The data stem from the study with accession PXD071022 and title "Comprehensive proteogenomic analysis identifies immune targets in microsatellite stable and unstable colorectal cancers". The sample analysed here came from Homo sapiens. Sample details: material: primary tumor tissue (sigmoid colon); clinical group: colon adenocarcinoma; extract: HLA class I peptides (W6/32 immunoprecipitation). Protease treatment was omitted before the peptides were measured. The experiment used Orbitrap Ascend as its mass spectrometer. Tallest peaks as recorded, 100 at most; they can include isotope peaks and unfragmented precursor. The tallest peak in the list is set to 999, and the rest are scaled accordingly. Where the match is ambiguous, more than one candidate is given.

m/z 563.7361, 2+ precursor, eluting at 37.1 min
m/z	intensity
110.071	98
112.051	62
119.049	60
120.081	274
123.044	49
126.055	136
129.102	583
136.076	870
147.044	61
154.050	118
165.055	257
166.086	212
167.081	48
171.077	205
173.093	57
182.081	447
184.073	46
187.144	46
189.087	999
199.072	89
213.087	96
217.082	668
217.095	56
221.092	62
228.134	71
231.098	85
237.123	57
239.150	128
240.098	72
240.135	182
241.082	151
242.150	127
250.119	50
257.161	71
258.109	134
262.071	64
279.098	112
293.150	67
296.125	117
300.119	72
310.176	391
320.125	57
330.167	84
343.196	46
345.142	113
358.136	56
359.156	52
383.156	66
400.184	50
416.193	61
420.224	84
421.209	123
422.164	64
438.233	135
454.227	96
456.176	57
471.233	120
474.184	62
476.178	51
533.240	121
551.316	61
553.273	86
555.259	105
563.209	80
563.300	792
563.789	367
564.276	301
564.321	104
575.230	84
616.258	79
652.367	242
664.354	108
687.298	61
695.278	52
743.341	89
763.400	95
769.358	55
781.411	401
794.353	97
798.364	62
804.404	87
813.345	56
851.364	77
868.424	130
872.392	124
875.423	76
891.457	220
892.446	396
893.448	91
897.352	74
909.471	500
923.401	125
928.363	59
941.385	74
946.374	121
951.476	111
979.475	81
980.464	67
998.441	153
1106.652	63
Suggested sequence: SEINGDAGSNY
Probability correct: 0.99
Chemical formula: C45H67N13O21; Mass error: +0.2 ppm; Intensity explained: 26%; Bonds covered: 7 of 10; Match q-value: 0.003; Protein match: Receptor-type tyrosine-protein phosphatase C (PTPRC, P08575); Taxon: Homo sapiens; Order not fixed by the main ion series: S1-E2, N4-D6
Fragment ions:
| m/z | ion |
|---|---|
| 182.081 | y1 +Y |
| 296.125 | y2 +N |
| 383.156 | y3 +S |
| 217.082 | b2 +SE |
| 330.167 | b3 +I |
| 616.258 | b6 +NGD |
| 687.298 | b7 +A |
| 279.098 | y2-NH3 |
| 422.164 | y4-H2O |
| 199.072 | b2-H2O |
| 813.345 | b9-H2O |
| 928.363 | b10-NH3 |
| 189.087 | a2 |
| 358.136 | internal NGDA |
| 400.184 | internal INGD |
| 136.076 | Imm-Y |
Likely also present: SEQETLQKY, 2+, precursor 563.28. Ions: y2 310.176, b3 345.142, y3 438.233, b4 474.184, y4 551.316, b5 575.230, y5 652.367, y6 781.411, y7 909.471